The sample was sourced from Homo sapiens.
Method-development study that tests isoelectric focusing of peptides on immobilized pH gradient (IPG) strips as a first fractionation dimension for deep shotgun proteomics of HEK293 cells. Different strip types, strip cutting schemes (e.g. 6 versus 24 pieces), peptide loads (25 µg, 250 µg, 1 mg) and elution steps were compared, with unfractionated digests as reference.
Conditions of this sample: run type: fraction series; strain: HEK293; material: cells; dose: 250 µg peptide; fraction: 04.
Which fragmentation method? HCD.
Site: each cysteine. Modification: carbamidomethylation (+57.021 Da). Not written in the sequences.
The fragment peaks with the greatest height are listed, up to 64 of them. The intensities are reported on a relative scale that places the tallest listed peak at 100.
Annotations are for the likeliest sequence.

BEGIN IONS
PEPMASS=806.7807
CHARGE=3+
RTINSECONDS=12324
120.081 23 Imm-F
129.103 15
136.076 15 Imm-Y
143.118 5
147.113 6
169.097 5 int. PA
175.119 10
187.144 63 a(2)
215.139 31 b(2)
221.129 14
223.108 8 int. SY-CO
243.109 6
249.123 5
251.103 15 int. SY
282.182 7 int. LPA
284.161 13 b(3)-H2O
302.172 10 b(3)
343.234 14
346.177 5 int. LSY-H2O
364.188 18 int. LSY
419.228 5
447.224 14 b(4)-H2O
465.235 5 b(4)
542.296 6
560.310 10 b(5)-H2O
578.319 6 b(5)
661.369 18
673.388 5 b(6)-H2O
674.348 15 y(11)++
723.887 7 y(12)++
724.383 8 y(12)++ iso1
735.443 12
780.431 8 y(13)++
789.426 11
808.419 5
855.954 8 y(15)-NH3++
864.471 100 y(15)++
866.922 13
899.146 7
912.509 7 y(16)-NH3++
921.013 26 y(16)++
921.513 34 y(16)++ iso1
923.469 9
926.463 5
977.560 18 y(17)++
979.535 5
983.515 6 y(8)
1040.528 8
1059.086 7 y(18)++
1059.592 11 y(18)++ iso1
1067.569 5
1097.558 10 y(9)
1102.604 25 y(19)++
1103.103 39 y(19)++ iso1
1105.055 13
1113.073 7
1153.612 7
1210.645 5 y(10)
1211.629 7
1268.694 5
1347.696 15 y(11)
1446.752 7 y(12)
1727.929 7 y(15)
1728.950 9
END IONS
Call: TLSYLLPAIVHINHQPFLERG - 0.99
PTMs: none | Molecular formula: C113H176N30O29 | Precursor mass error: -0.7 ppm | Neutral mass: 2417.320 Da | Stretches of unproven order: T1-L2, P7-A8, H14-G21